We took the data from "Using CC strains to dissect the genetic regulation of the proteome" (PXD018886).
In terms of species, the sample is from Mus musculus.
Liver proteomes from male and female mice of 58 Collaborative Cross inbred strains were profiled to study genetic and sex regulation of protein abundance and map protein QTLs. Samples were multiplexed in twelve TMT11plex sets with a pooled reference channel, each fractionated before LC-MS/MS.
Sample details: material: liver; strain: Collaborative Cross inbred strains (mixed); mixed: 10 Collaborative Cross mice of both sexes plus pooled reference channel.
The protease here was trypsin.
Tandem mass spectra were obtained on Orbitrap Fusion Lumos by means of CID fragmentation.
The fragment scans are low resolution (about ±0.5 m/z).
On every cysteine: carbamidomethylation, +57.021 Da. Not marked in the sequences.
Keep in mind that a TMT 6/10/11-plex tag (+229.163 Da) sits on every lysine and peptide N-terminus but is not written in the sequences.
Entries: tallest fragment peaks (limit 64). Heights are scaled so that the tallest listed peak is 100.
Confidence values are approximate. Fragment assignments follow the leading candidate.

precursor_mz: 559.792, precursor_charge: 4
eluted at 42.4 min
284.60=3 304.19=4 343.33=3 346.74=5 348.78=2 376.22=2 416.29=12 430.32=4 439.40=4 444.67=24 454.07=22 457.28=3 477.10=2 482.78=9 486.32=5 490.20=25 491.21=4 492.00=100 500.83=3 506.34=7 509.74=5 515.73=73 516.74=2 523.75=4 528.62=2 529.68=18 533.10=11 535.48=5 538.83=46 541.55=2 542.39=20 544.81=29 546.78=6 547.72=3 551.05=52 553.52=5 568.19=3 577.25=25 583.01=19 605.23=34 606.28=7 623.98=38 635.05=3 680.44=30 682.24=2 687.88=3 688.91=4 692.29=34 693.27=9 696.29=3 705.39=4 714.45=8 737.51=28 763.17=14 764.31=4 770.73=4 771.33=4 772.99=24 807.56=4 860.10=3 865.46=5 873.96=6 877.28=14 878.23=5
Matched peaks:
mz,ion
492.00,b_10³⁺
515.73,b_11³⁺
623.98,b_8²⁺
692.29,y_5
605.23,y_4
680.44,b_9²⁺
544.81,b_12³⁺
737.51,b_10²⁺
577.25,y_9²⁺
490.20,y_3
772.99,b_11²⁺
454.07,b_9³⁺
542.39,b_7²⁺
583.01,b_13³⁺
763.17,y_6
877.28,y_7
416.29,b_8³⁺
693.27,y_5 iso1
714.45,y_11²⁺
606.28,y_4 iso1
873.96,b_13²⁺
878.23,y_7 iso1
491.21,y_3 iso1
304.19,y_2
764.31,y_6 iso1
343.33,b_1
Putative peptide: LPQQIHHYLNASDWER, firm
Formula: C98[13C]4H151N28[15N]O28; Calculated monoisotopic mass: 2235.1388 Da; Intensity explained: 68%; Backbone bonds with an ion: 10 of 15; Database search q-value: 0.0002; Taxon: Mus musculus; Neutral mass: 2235.139 Da